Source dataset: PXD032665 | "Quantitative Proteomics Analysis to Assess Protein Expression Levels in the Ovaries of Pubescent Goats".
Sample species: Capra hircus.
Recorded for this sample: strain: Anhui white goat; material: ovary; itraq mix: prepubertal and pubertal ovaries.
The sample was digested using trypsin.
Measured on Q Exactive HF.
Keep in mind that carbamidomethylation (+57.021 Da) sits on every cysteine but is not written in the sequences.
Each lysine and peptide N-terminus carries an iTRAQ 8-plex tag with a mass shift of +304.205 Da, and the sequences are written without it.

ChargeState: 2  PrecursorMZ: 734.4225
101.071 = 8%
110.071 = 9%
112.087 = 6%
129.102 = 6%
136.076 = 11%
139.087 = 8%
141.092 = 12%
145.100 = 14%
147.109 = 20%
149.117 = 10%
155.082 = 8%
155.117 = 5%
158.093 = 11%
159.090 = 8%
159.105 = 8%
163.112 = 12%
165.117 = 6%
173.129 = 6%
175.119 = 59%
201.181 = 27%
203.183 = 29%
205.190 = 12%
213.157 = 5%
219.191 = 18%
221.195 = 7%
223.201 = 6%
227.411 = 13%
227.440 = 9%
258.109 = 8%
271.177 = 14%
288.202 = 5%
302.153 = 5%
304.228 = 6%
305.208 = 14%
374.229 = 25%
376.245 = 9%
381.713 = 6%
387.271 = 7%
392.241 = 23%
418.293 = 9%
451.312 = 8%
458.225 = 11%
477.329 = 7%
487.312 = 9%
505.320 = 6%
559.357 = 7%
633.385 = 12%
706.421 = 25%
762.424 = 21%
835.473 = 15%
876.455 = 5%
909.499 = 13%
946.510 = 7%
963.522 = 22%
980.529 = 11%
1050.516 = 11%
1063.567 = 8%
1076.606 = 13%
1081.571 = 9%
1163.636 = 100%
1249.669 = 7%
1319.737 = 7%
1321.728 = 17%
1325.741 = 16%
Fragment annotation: 175.12 = y1; 288.20 = y2; 387.27 = y3; 559.36 = y5; 706.42 = y6; 835.47 = y7; 963.52 = y8; 1076.61 = y9; 392.24 = b1; 505.32 = b2; 633.39 = b3; 762.42 = b4; 909.50 = b5; 980.53 = b6; 1081.57 = b7; 158.09 = y1-NH3; 271.18 = y2-NH3; 946.51 = y8-NH3; 487.31 = b2-H2O; 1063.57 = b7-H2O; 1163.64 = b8-NH3; 477.33 = a2; 213.16 = internal-VL; 258.11 = internal-QE; 101.07 = Q immonium; 112.09 = R-NH3 immonium
Rank 1: SLQEFATVLR
Confidence: very strong, 99%
Lower-ranked matches: none found
Precursor mass error: -6.5 ppm
Backbone bonds with an ion: 9 of 9
Residues the ladder does not order: none